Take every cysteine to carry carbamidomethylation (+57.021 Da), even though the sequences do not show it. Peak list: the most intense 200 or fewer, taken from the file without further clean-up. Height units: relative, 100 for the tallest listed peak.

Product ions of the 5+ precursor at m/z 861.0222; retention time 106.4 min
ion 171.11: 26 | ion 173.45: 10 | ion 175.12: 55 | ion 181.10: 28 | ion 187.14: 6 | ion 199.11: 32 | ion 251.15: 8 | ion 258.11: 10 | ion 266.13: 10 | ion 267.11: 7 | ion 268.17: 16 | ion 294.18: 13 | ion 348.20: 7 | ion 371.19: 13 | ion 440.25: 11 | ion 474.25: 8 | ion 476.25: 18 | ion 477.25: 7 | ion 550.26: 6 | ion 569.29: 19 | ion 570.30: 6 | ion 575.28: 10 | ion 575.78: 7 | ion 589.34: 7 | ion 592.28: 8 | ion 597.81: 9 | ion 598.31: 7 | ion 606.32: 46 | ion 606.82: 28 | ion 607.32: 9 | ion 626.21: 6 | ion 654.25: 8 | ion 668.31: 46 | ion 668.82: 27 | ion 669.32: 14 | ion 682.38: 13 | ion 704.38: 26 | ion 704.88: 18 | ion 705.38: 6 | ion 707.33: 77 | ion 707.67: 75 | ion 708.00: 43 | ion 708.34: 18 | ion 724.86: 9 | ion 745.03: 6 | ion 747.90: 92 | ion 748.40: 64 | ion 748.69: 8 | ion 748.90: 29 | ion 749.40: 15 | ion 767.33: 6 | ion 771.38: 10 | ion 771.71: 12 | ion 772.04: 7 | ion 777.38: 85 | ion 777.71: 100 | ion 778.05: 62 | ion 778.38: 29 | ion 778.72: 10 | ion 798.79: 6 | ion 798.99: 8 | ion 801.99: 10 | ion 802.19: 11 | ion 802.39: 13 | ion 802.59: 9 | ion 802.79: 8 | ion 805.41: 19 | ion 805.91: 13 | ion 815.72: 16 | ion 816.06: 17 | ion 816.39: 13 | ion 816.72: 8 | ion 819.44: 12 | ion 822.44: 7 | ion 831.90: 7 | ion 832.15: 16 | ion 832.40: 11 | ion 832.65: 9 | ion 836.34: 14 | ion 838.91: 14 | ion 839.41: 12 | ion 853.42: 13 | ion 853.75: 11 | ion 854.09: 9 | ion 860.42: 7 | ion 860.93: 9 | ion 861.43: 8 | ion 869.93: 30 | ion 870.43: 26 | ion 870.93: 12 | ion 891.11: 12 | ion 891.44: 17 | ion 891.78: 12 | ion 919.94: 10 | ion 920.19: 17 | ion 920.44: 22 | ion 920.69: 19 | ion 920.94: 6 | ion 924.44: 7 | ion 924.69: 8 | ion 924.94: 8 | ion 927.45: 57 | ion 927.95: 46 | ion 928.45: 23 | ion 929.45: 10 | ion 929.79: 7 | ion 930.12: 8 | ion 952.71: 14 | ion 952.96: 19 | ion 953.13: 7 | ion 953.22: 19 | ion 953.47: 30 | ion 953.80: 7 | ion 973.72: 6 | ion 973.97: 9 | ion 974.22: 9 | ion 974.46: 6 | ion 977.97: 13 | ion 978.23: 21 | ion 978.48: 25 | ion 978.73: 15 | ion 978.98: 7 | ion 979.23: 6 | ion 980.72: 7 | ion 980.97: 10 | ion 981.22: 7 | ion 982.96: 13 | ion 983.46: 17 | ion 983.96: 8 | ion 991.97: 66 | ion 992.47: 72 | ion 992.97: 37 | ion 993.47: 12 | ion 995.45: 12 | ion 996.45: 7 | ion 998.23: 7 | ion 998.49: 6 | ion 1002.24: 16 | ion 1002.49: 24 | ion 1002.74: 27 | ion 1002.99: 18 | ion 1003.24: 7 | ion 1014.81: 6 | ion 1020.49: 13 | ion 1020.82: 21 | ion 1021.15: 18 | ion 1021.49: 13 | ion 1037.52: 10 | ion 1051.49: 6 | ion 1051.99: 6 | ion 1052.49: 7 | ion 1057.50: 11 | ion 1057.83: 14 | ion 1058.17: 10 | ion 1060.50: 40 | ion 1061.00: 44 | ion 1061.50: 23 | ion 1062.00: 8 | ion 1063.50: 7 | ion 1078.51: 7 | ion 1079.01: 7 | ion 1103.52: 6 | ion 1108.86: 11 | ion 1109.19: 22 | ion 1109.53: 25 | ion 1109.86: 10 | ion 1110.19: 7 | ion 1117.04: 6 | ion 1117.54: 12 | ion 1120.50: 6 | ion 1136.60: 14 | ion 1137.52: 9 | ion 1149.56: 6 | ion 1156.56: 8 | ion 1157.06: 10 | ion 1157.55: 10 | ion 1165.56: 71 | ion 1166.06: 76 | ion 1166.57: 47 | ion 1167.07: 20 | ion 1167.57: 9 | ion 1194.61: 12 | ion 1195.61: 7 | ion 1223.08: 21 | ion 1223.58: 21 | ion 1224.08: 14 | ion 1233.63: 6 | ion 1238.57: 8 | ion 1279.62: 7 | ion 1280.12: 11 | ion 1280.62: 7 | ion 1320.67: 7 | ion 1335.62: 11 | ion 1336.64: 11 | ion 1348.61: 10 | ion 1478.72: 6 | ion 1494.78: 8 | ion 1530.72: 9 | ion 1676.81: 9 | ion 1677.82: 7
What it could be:
* (pyro)-QAIPTIQEIHQSDADLLDPLHEDEDSPVPGLTHRYPDR (prob. 0.90)
Modifications: cyclisation to pyroglutamate on the N-terminus | Monoisotopic mass: 4300.0673 Da | Mass error: +1.7 ppm | Cleavages seen: 19 of 37 | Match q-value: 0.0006 | From protein: L-lysine 2,3-aminomutase (kamA, Q8RHX4) | Protein positions: 81-118 | Measured neutral mass: 4300.075 Da
Fragment assignments: y(1) 175.12 | y(4) 550.26 | y(10)(2+) 606.32 | y(12)(2+) 704.38 | y(13) 1494.78 | y(13)(2+) 747.90 | y(14)(2+) 805.41 | y(15)(2+) 869.93 | y(16)(2+) 927.45 | y(17)(2+) 991.97 | y(18)(2+) 1060.50 | y(18)(3+) 707.33 | y(19)(2+) 1117.04 | y(19)(3+) 745.03 | y(20)(2+) 1165.56 | y(20)(3+) 777.38 | y(21)(2+) 1223.08 | y(21)(3+) 815.72 | y(22)(2+) 1279.62 | y(22)(3+) 853.42 | y(23)(3+) 891.11 | y(25)(3+) 953.13 | y(27)(3+) 1020.49 | y(29)(3+) 1108.86 | y(35)(5+) 801.99 | y(10)-NH3 1194.61 | y(10)-NH3(2+) 597.81 | y(17)-H2O(2+) 982.96 | y(18)-H2O(2+) 1051.49 | y(20)-H2O(2+) 1156.56 | b(5)-H2O 476.25 | b(6)-H2O 589.34 | b(18)-NH3(2+) 977.97 | a(3) 268.17 | internal GL 171.11 | internal PT-H2O 181.10 | internal PT 199.11 | internal IH 251.15 | internal QE 258.11 | internal HQ 266.13 | internal HE 267.11 | internal PVP 294.18 | internal PLH 348.20 | internal IQE 371.19 | internal PTIQ 440.25 | internal PLHE 477.25 | internal PTIQE 569.29 | internal PLHED 592.28 | internal PTIQEI 682.38 | internal PTIQE isotope 570.30 | y(10)-NH3(2+) isotope 598.31 | y(10)(2+) isotope 606.82 | y(10)(2+) 2nd isotope 607.32 | y(12)(2+) isotope 704.88 | y(12)(2+) 2nd isotope 705.38 | y(18)(3+) isotope 707.67 | y(18)(3+) 2nd isotope 708.00 | y(18)(3+) 3rd isotope 708.34 | y(13)(2+) isotope 748.40 | y(13)(2+) 2nd isotope 748.90 | y(13)(2+) 3rd isotope 749.40 | y(20)(3+) isotope 777.71 | y(20)(3+) 2nd isotope 778.05 | y(20)(3+) 3rd isotope 778.38 | y(35)(5+) isotope 802.19 | y(35)(5+) 2nd isotope 802.39 | y(35)(5+) 3rd isotope 802.59 | y(14)(2+) isotope 805.91 | y(21)(3+) isotope 816.06 | y(21)(3+) 2nd isotope 816.39 | y(21)(3+) 3rd isotope 816.72 | y(22)(3+) isotope 853.75 | y(22)(3+) 2nd isotope 854.09 | y(15)(2+) isotope 870.43 | y(15)(2+) 2nd isotope 870.93 | y(23)(3+) isotope 891.44 | y(23)(3+) 2nd isotope 891.78 | y(16)(2+) isotope 927.95 | y(16)(2+) 2nd isotope 928.45 | b(18)-NH3(2+) isotope 978.48 | b(18)-NH3(2+) 2nd isotope 978.98 | y(17)-H2O(2+) isotope 983.46 | y(17)-H2O(2+) 2nd isotope 983.96 | y(17)(2+) isotope 992.47 | y(17)(2+) 2nd isotope 992.97 | y(17)(2+) 3rd isotope 993.47 | y(27)(3+) isotope 1020.82 | y(27)(3+) 2nd isotope 1021.15 | y(27)(3+) 3rd isotope 1021.49 | y(18)-H2O(2+) isotope 1051.99 | y(18)-H2O(2+) 2nd isotope 1052.49 | y(18)(2+) isotope 1061.00 | y(18)(2+) 2nd isotope 1061.50 | y(18)(2+) 3rd isotope 1062.00 | y(29)(3+) isotope 1109.19 | y(29)(3+) 2nd isotope 1109.53 | y(29)(3+) 3rd isotope 1109.86 | y(19)(2+) isotope 1117.54 | y(20)-H2O(2+) isotope 1157.06 | y(20)-H2O(2+) 2nd isotope 1157.55 | y(20)(2+) isotope 1166.06 | y(20)(2+) 2nd isotope 1166.57 | y(20)(2+) 3rd isotope 1167.07 | y(10)-NH3 isotope 1195.61 | y(21)(2+) isotope 1223.58 | y(21)(2+) 2nd isotope 1224.08 | y(22)(2+) isotope 1280.12 | y(22)(2+) 2nd isotope 1280.62

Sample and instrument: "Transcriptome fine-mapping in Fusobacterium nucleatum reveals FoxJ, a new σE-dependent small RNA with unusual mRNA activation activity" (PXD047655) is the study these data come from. The sample was obtained from Fusobacterium nucleatum subsp. nucleatum ATCC 23726. Sample conditions: strain: ATCC 23726; material: cells; genome: NZ_CP028109.1. The digesting enzyme was trypsin. Spectra from Orbitrap Fusion, fragmentation method HCD.